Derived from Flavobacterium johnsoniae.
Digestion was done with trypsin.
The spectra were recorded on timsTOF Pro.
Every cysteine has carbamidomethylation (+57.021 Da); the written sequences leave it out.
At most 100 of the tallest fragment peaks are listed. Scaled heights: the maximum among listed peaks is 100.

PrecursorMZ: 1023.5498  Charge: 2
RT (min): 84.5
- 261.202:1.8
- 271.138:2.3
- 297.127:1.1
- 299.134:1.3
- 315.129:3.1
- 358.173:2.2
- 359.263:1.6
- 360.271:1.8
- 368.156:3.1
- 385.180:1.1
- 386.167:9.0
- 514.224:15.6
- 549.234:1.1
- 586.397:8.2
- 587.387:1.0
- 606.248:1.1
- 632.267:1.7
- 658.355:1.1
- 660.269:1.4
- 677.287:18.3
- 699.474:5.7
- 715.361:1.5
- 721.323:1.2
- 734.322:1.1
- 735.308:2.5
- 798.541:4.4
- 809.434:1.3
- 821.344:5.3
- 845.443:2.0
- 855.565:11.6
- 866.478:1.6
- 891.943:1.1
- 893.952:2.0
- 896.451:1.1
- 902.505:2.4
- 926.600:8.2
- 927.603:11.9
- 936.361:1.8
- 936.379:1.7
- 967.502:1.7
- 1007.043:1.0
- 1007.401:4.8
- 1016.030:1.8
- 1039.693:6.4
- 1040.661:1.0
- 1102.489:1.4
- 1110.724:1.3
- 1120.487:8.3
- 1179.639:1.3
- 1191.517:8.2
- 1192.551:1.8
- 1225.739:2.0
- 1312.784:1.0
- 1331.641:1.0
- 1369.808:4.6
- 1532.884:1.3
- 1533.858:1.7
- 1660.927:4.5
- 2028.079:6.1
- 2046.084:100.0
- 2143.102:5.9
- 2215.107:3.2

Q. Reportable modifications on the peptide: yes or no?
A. No.

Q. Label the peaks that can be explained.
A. 359.263: y3, 586.397: y5, 699.474: y6, 798.541: y7, 855.565: y8, 926.600: y9, 1039.693: y10, 1110.724: y11, 1225.739: y12, 1312.784: y13, 1369.808: y14, 1532.884: y15, 1660.927: y16, 866.478: y17^2+, 315.129: b4, 386.167: b5, 514.224: b6, 677.287: b7, 734.322: b8, 821.344: b9, 936.361: b10, 1007.401: b11, 1120.487: b12, 1191.517: b13, 368.156: b5-H2O, 660.269: b7-NH3, 1102.489: b12-H2O, 358.173: a5, 2046.084: p, 271.138: internal-AAQ

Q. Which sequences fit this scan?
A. DGAAAQYGSDAIAGVINIVLK
Posterior probability: 99%

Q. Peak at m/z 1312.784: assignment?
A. At m/z 1312.784: y13, corresponding to the last 13 residues (SDAIAGVINIVLK), charge 1+.

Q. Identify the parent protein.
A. Iron complex outermembrane recepter protein (SAMN05444388_101451, A0A1M5GK54), residues 157 to 177; it is shared, with other genes numbering 1.